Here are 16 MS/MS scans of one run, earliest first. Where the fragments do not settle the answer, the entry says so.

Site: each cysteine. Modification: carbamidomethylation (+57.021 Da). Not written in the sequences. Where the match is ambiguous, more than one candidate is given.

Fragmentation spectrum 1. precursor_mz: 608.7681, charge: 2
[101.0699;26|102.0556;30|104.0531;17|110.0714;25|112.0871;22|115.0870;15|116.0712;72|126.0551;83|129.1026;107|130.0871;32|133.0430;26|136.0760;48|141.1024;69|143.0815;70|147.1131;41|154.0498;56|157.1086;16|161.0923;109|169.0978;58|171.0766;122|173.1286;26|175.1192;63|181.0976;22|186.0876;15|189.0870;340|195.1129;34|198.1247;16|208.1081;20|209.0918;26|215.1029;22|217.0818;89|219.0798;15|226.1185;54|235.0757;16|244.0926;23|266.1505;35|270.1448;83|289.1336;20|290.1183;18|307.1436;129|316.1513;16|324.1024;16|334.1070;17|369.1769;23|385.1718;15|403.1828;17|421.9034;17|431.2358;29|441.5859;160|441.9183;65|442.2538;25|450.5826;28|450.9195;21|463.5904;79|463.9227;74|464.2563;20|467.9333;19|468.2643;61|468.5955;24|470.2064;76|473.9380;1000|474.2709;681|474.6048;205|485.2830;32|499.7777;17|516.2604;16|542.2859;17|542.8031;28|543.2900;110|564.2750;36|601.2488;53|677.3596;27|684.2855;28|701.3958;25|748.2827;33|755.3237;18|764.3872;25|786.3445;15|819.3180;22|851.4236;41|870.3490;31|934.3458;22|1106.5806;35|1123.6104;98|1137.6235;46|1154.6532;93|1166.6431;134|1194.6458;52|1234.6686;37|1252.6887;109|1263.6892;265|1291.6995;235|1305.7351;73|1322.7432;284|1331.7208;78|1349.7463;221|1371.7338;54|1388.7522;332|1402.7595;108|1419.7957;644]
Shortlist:
* M(+15.99)SMSSISSGSAR (confidence 45%)
* MSM(+15.99)SSISSGSAR (confidence 40%)
Organism: Mus musculus
Annotated peaks, taking the likeliest candidate:
ion	m/z
y1	175.12
y6	564.28
y7	677.36
y8	764.39
y9	851.42
b2	235.08
y1-H2O	157.11
b2-CH4SO	171.08
imm. M	104.05
imm. R-NH3	112.09
Likely interfering peptide: SENKNEGQDAM(+15.99)MYCK, 3+, precursor 607.58. Ions: y1 147.11, b2 217.08, y2 307.14, y3 470.21, y4 601.25, y5 748.28, y6 819.32, y7 934.35

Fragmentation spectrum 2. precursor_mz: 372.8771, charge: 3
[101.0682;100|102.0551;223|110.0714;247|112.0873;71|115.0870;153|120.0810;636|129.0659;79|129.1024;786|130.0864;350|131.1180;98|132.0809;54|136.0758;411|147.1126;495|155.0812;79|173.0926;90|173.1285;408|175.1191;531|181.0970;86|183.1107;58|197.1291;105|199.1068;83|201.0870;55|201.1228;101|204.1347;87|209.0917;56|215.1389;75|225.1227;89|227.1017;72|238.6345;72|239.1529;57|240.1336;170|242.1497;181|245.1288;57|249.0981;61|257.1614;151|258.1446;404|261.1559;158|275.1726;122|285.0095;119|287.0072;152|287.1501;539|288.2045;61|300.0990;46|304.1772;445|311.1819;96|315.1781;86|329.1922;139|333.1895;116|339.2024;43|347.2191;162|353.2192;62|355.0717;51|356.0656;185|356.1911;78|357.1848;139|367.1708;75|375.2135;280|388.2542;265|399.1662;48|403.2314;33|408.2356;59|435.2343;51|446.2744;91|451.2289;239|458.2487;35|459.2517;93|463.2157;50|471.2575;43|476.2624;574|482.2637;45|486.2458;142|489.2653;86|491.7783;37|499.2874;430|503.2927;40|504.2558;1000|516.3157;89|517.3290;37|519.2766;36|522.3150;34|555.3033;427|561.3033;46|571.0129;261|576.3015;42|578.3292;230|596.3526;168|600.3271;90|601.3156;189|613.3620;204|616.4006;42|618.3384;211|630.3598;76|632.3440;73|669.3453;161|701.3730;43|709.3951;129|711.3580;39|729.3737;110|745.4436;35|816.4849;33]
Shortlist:
* FRAEPQLQK (confidence 99%)
Intensity explained: 48%
Bond coverage: 7 of 8
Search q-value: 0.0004
Organism: Mus musculus
Annotated peaks:
ion	m/z
y1	147.11
y2	275.17
y3	388.25
y4	516.32
y5	613.36
b2	304.18
b3	375.21
b4	504.26
b5	601.32
b6	729.37
y1-H2O	129.10
y1-NH3	130.09
y2-H2O	257.16
y2-NH3	258.14
y4-NH3	499.29
b2-NH3	287.15
b4-H2O	486.25
b6-H2O	711.36
a3	347.22
a4	476.26
a6	701.37
int(PQL)	339.20
imm. E	102.06
imm. R-NH3	112.09
imm. F	120.08

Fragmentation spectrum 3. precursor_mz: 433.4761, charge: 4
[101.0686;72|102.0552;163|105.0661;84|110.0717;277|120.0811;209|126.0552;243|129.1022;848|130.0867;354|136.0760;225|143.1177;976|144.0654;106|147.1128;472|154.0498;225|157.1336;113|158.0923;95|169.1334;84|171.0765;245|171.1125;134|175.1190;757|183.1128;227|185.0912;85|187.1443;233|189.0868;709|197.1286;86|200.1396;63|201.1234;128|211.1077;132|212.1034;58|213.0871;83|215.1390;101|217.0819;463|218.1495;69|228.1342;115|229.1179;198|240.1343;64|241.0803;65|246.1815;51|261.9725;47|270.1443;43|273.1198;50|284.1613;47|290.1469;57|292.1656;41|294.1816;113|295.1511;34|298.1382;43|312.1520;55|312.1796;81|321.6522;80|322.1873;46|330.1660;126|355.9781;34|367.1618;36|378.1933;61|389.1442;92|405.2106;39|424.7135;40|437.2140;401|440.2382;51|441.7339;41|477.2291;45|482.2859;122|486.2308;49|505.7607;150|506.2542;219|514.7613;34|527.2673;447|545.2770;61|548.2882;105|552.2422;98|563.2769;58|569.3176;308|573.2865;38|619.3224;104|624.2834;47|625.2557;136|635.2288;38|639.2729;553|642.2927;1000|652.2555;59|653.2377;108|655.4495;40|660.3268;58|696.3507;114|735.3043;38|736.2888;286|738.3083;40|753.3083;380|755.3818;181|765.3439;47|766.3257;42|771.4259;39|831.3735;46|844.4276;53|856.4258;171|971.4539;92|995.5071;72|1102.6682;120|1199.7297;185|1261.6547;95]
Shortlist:
* DPGTVATKKEEEDLAK (confidence 90%)
Intensity explained: 16%
Bond coverage: 4 of 15
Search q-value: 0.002
Organism: Mus musculus
Annotated peaks:
ion	m/z
y1	147.11
y2	218.15
y11	1261.65
b2	213.09
y1-H2O	129.10
y1-NH3	130.09
y2-H2O	200.14
y2-NH3	201.12
b10-NH3^2+	505.76
a2	185.09
imm. E	102.06
Likely interfering peptide: SELDTIDSQHR, 3+, precursor 434.21. Ions: y1 175.12, b2 217.08, y2 312.18, b3 330.17, y3 440.24, y4 527.27, y5 642.29, y6 755.38, y7 856.43, y8 971.45

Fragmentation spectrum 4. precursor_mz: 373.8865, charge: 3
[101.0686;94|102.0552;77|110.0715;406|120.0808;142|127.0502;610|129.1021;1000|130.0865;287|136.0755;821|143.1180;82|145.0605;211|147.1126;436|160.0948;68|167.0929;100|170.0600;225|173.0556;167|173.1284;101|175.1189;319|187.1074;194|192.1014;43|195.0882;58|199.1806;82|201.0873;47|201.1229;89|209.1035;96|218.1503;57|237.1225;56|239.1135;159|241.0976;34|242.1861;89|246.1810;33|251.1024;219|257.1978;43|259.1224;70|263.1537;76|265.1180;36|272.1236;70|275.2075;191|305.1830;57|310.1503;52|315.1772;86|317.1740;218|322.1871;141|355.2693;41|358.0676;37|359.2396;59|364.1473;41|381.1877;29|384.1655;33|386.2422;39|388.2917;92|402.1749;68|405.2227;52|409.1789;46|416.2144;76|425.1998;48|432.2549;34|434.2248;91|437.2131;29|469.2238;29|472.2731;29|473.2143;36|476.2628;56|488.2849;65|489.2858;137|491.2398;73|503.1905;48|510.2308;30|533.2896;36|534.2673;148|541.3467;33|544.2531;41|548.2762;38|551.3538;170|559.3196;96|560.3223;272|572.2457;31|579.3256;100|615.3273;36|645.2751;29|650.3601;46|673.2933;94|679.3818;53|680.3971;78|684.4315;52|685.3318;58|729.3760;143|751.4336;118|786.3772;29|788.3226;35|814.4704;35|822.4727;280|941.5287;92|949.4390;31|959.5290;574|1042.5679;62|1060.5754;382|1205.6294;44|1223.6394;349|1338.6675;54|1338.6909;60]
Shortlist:
* KLLMTVESAK (confidence 90%)
Intensity explained: 22%
Bond coverage: 7 of 9
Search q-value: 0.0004
Organism: Mus musculus
Annotated peaks:
ion	m/z
y1	147.11
y2	218.15
y3	305.18
y4	434.22
y5	533.29
b2	242.19
b3	355.27
y1-H2O	129.10
y1-NH3	130.09
y2-NH3	201.12
y4-H2O	416.21
y4-NH3^2+	209.10
precursor^2+	560.32
imm. E	102.06
Likely interfering peptide: VGDYTHAAEYLKK, 4+, precursor 374.45. Ions: b3 272.12, y2 275.21, y3 388.29, y4 551.35, b6 673.29, y5 680.40, y6 751.43, y7 822.47, y8 959.53, y9 1060.58, y10 1223.64, y11 1338.67

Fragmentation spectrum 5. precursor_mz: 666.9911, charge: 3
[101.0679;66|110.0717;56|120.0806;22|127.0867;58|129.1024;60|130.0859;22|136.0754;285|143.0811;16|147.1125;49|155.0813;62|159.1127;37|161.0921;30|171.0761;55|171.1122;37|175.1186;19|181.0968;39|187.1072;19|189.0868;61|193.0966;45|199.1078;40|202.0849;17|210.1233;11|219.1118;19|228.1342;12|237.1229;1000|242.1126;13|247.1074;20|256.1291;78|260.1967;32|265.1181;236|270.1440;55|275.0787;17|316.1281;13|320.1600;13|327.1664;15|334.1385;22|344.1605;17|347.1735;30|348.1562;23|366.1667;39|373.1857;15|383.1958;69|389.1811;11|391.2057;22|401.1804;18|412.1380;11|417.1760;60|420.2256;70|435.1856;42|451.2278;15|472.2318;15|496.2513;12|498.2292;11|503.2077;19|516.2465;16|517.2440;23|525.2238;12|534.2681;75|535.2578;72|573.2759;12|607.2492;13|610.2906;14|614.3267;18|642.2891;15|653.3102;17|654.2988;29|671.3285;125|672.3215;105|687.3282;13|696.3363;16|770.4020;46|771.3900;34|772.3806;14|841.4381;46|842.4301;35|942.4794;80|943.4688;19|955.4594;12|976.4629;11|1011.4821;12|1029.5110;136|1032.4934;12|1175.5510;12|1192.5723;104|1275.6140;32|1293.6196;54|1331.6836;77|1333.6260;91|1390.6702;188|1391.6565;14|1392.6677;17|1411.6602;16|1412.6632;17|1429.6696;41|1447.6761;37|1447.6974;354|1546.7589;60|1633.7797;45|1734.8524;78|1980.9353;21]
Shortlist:
* TYTSVGPTYSTAVHNCLK (confidence 99%)
Intensity explained: 75%
Bond coverage: 16 of 17
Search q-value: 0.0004
Organism: Mus musculus
Annotated peaks:
ion	m/z
y1	147.11
y2	260.20
y3	420.23
y4	534.27
y5	671.33
y6	770.40
y7	841.44
y8	942.48
y9	1029.51
y10	1192.57
y11	1293.62
y12	1390.67
y13	1447.70
y14	1546.76
y15	1633.78
y16	1734.85
b2	265.12
b3	366.17
y1-H2O	129.10
y1-NH3	130.09
y4-NH3	517.24
y5-NH3	654.30
y10-NH3	1175.55
y11-H2O	1275.61
y12-NH3^2+	687.33
y13-H2O	1429.67
b2-H2O	247.11
b3-H2O	348.16
b4-H2O	435.19
b14-H2O	1447.68
a2	237.12
int(GP-CO)	127.09
int(GP)	155.08
int(SV-CO)	159.11
int(TS-CO)	161.09
int(TS-H2O)	171.08
int(AV)	171.11
int(PT-H2O)	181.10
int(SV)	187.11
int(TS)	189.09
int(PT)	199.11
int(GPT)	256.13
int(NC)	275.08
int(HNC)	412.14
int(HNCL)	525.22
imm. H	110.07
imm. Y	136.08

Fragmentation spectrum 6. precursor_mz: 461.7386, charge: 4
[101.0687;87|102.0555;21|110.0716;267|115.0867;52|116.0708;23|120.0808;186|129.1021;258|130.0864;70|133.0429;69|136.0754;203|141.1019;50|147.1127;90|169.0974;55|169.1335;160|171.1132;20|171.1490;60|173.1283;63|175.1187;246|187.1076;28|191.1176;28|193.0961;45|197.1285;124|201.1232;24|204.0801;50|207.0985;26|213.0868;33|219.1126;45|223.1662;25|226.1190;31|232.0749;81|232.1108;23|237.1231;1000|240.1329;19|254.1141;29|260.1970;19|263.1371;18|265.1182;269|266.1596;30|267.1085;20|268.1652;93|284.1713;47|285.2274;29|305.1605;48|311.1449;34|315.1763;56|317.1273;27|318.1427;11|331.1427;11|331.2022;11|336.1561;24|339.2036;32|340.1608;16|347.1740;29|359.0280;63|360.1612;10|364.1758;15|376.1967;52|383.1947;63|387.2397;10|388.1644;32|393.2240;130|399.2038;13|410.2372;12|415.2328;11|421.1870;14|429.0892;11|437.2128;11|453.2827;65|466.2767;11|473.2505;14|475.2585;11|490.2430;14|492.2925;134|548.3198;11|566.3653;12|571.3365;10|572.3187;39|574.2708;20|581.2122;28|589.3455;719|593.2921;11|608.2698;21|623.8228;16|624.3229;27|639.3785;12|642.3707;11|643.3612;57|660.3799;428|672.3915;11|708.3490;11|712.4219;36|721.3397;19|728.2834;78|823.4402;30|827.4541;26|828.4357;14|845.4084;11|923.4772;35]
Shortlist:
* ACVGLPPQNHMLLEHK (confidence 90%)
Intensity explained: 15%
Bond coverage: 7 of 15
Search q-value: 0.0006
Organism: Mus musculus
Annotated peaks:
ion	m/z
y1	147.11
y2	284.17
y5	639.38
y10^2+	623.82
b2	232.07
b3	331.14
b4	388.16
y1-H2O	129.10
y1-NH3	130.09
y2-H2O	266.16
a2	204.08
imm. E	102.06
imm. H	110.07
imm. C(cam)	133.04

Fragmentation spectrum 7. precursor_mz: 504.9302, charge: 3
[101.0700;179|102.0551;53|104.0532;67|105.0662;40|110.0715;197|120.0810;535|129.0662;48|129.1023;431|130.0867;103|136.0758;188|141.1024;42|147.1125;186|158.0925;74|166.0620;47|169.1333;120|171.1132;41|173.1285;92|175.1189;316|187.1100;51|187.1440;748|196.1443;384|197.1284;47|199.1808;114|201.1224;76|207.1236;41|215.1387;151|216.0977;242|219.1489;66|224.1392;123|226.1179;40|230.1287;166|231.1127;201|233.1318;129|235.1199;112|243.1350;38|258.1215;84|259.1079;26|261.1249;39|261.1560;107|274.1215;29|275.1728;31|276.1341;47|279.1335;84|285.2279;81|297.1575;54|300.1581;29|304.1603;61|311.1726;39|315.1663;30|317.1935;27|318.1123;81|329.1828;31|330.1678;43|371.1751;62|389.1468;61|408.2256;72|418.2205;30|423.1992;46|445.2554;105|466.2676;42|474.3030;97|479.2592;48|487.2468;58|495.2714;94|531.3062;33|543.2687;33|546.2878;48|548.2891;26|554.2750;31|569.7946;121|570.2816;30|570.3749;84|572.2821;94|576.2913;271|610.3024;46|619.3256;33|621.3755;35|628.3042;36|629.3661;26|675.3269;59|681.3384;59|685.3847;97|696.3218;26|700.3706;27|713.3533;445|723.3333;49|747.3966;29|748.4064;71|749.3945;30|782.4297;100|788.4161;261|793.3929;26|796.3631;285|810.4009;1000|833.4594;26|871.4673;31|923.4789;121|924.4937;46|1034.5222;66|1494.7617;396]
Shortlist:
* QFVSQLPHMQAAR (confidence 99%)
Intensity explained: 36%
Bond coverage: 9 of 12
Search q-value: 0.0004
Organism: Mus musculus
Annotated peaks:
ion	m/z
y1	175.12
y3	317.19
y4	445.26
y5	576.29
y6	713.35
y7	810.40
y8	923.48
y10^2+	569.79
y11^2+	619.33
b2	276.13
y1-NH3	158.09
y6-NH3	696.32
y9-NH3	1034.52
b2-H2O	258.12
b2-NH3	259.11
b5-H2O	572.28
b7-H2O	782.43
a1	101.07
int(VSQ-H2O)	297.16
int(SQL-H2O)	311.17
int(VSQ)	315.17
int(SQL)	329.18
imm. M	104.05
imm. H	110.07
imm. F	120.08
Likely interfering peptide: TLDAMAFNK, 2+, precursor 505.75. Ions: y1 147.11, b2 215.14, y2 261.16, b3 330.17, y3 408.23, y4 479.26, y5 610.30, y6 681.34, y7 796.36

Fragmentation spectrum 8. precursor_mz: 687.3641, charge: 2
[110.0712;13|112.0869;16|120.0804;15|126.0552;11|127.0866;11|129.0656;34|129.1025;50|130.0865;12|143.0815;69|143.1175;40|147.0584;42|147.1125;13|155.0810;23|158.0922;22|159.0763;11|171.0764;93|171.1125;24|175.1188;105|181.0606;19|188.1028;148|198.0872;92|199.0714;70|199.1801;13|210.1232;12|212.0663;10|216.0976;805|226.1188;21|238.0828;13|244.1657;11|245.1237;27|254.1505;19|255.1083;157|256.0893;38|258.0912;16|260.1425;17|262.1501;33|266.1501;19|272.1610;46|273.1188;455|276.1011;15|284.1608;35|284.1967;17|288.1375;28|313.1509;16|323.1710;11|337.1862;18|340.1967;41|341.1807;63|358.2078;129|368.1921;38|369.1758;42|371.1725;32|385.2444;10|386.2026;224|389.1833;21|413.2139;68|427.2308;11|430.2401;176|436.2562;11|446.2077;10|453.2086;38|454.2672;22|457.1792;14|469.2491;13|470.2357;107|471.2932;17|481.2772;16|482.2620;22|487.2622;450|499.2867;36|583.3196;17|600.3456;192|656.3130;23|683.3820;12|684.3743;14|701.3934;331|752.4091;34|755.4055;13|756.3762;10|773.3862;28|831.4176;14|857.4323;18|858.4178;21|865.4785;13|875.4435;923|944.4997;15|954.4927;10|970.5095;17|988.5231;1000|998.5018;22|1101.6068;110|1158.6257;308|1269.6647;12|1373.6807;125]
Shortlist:
* SQGLM(+15.99)ALAISPNR (confidence 75%)
* other (confidence 25%)
Annotated peaks:
ion	m/z
y1	175.12
y10	1101.61
y11	1158.63
b2	216.10
b3	273.12
b4	386.20
y1-NH3	158.09
y12-NH3	1269.66
b2-H2O	198.09
b2-NH3	199.07
b3-H2O	255.11
b3-NH3	256.09
b4-H2O	368.19
b4-NH3	369.18
b10-H2O	970.51
a2	188.10
a3	245.12
a4	358.21
int(GL-CO)	143.12
int(GL)	171.11
int(AIS-H2O)	254.15
int(AIS)	272.16
int(LAIS)	385.24
int(GLM(+15.99)A)	389.18
int(QGLM(+15.99))	446.21
imm. R-NH3	112.09

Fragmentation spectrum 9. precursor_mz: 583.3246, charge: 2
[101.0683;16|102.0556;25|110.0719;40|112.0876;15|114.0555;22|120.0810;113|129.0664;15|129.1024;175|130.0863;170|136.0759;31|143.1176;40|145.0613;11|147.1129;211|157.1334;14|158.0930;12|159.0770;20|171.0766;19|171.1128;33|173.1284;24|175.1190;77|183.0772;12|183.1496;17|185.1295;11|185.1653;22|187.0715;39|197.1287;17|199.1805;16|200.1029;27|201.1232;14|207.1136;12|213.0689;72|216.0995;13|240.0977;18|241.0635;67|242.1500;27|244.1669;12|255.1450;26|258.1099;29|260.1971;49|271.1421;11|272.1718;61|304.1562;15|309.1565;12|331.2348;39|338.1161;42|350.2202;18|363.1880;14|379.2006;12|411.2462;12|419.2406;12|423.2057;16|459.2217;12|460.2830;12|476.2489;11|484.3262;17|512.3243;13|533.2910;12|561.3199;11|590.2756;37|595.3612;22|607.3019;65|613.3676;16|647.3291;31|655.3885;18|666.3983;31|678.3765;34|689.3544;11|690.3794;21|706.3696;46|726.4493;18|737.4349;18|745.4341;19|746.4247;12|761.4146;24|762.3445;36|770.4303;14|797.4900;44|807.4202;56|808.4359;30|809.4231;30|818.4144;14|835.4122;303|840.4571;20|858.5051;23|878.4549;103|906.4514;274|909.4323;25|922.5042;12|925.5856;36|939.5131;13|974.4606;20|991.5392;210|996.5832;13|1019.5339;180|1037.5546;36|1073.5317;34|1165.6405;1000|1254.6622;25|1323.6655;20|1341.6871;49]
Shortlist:
* TLQISYEALK (confidence 25%)
* other (confidence 75%)
Annotated peaks:
ion	m/z
y1	147.11
y2	260.20
y3	331.23
y4	460.28
b6	706.37
b7	835.41
b8	906.45
b9	1019.53
y1-H2O	129.10
y1-NH3	130.09
b2-H2O	197.13
b6-NH3	689.35
a6	678.38
a7	807.42
a8	878.45
a9	991.54
precursor	1165.64
imm. E	102.06
imm. Y	136.08
Likely interfering peptide: AVAQALEVIPR, 2+, precursor 583.85. Ions: b2 171.11, y1 175.12, b3 242.15, y2 272.17, y4 484.33, y5 613.37, y6 726.45, y7 797.49, y9 996.58

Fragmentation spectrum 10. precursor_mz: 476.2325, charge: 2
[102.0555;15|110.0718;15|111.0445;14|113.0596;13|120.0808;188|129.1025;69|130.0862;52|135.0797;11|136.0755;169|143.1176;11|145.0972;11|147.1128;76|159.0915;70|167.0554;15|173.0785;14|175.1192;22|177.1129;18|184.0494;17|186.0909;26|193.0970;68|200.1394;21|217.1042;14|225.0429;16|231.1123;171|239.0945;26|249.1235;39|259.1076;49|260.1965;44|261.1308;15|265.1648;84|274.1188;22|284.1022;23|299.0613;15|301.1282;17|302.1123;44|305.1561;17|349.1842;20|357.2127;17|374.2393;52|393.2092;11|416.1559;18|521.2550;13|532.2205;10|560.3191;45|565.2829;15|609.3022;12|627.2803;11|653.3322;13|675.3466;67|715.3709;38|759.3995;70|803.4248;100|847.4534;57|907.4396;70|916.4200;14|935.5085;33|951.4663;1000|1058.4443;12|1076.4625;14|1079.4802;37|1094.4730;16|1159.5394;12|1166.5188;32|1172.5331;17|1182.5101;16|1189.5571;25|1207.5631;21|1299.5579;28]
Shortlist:
* EFDWNLK (confidence 99%)
Intensity explained: 23%
Bond coverage: 5 of 6
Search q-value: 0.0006
Organism: Mus musculus
Annotated peaks:
ion	m/z
y1	147.11
y2	260.20
y3	374.24
y4	560.32
y5	675.35
y1-H2O	129.10
y1-NH3	130.09
y3-NH3	357.21
b2-H2O	259.11
a1	102.06
a2	249.12
int(DWN)	416.16
imm. F	120.08
imm. W	159.09

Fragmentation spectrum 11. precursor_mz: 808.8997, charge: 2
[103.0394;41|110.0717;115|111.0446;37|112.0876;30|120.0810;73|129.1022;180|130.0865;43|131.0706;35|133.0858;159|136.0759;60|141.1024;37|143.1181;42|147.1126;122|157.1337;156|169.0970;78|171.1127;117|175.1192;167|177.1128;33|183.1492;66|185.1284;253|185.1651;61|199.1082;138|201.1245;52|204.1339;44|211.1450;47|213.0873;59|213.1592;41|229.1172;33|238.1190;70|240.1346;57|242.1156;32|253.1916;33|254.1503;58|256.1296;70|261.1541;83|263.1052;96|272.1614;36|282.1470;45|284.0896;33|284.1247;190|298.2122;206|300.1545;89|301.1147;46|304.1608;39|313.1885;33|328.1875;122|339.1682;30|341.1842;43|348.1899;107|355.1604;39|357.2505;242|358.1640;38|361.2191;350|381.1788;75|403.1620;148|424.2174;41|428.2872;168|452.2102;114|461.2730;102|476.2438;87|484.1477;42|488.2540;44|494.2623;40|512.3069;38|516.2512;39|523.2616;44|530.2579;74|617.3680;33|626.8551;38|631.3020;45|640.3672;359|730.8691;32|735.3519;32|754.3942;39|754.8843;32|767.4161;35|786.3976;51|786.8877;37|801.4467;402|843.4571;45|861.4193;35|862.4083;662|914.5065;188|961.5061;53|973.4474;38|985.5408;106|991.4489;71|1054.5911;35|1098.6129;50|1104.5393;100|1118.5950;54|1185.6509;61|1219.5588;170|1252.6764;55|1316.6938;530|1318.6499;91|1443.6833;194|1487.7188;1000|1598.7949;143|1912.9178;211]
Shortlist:
* QGDMSLAAVLTPEER (confidence 90%)
Intensity explained: 13%
Bond coverage: 10 of 14
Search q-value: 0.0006
Organism: Mus musculus
Annotated peaks:
ion	m/z
y1	175.12
y2	304.16
y4	530.26
y5	631.30
y7	843.46
y8	914.51
y9	985.54
y10	1098.61
y11	1185.65
y12	1316.69
b3	301.11
b3-NH3	284.09
imm. R-NH3	112.09
Likely interfering peptide: AILVDLEPGTMDSVR, 2+, precursor 808.42. Ions: b2 185.13, b3 298.21, y3 361.22, y4 476.24, b5 512.31, y8 862.41, y9 991.45, y10 1104.54, y11 1219.56

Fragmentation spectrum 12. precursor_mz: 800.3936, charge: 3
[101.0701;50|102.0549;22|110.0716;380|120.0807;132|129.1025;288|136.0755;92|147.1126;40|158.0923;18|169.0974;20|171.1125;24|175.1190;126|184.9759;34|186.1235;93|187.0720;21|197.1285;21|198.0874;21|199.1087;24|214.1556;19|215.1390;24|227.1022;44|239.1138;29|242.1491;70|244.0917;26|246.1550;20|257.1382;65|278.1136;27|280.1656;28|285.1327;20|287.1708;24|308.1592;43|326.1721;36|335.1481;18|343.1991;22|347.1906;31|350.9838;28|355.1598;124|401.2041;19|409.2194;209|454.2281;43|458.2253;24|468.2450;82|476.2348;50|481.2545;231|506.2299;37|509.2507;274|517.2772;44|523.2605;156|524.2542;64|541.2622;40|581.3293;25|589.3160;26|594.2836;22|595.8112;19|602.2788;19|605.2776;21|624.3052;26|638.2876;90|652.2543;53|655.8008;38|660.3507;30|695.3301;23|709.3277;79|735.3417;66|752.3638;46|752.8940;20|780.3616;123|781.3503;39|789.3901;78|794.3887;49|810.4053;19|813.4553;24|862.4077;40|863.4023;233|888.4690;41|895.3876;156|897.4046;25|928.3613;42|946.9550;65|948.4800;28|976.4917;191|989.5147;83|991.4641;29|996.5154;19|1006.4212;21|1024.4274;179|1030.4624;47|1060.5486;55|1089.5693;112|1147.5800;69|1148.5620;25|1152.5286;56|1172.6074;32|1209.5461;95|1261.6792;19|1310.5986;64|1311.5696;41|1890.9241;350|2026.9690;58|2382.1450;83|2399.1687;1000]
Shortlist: unidentified

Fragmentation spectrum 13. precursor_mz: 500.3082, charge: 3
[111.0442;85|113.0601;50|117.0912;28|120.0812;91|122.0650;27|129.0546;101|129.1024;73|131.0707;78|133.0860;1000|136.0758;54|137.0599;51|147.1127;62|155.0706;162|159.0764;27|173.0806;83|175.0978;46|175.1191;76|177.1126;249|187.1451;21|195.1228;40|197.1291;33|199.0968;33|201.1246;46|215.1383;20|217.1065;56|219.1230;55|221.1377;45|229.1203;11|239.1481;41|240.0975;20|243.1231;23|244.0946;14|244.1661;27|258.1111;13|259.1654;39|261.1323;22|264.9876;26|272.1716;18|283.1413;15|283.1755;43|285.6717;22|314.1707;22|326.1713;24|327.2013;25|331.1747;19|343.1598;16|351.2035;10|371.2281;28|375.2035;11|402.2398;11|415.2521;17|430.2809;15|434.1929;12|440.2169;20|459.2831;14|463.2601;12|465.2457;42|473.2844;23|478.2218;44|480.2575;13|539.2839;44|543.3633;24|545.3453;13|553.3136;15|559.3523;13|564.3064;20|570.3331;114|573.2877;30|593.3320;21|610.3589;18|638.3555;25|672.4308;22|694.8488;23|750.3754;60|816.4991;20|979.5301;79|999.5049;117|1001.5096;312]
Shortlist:
* KLVGFISAIPANIR (confidence 90%)
Intensity explained: 9%
Bond coverage: 5 of 13
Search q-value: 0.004
Organism: Mus musculus
Annotated peaks:
ion	m/z
y1	175.12
y4	473.28
y5	570.33
y5^2+	285.67
b5	545.35
b8	816.50
y5-NH3	553.31
imm. F	120.08

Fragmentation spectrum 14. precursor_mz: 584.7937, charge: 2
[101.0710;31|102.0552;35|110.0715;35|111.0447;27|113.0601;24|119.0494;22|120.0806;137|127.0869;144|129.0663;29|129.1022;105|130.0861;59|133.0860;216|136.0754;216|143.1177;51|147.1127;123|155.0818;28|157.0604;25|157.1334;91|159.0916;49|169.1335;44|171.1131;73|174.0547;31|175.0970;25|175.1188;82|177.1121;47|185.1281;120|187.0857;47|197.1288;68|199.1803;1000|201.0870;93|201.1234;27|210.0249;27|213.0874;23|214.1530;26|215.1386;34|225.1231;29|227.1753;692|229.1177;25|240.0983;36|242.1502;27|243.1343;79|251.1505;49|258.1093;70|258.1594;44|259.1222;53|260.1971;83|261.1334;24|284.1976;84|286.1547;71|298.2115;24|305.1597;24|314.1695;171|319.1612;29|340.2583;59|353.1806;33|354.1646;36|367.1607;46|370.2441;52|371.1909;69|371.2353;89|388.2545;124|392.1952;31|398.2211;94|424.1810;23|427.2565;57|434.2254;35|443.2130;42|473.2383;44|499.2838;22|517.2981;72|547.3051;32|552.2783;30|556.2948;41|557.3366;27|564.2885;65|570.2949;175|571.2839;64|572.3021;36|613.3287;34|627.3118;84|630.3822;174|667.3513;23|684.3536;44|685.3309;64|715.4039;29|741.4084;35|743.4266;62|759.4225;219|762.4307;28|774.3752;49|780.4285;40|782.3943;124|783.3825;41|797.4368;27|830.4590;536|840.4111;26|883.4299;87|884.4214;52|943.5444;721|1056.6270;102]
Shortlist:
* VWTPDTFFR (confidence 90%)
Intensity explained: 6%
Bond coverage: 3 of 8
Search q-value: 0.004
Organism: Mus musculus
Annotated peaks:
ion	m/z
y1	175.12
y5	685.33
y7	883.43
b2	286.15
y2-NH3	305.16
a2	258.16
imm. F	120.08
imm. W	159.09
Likely interfering peptide: ILLAELEQLK, 2+, precursor 585.36. Ions: y1 147.11, b2 227.18, y2 260.20, b3 340.26, y3 388.25, y4 517.30, y5 630.38, y6 759.42, y7 830.46, y8 943.54, y9 1056.63

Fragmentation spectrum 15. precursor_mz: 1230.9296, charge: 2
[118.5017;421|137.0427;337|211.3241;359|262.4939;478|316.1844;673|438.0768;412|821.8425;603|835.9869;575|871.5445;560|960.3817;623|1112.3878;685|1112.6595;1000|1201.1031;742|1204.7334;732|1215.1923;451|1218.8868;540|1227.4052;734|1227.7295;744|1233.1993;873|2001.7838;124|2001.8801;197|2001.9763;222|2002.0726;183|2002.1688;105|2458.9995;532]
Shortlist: no reliable match

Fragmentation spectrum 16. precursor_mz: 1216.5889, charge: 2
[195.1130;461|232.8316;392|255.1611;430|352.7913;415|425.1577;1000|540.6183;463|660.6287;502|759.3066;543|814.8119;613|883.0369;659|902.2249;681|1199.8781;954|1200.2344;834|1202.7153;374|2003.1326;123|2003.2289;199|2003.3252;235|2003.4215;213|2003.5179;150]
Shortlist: not identified

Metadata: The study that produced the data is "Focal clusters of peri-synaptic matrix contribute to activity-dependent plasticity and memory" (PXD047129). The sample analysed here came from Mus musculus. CS56 immunoprecipitates from synaptosomes and light membranes run on SDS gel, bands excised, reduced, alkylated, in-gel trypsin digested, ZipTip C18 cleanup; nanoAcquity BEH C18 nano-LC, Q Exactive HF, positive DDA top 20, HCD. Proteins were subjected to digestion with trypsin. Which instrument? Q Exactive HF.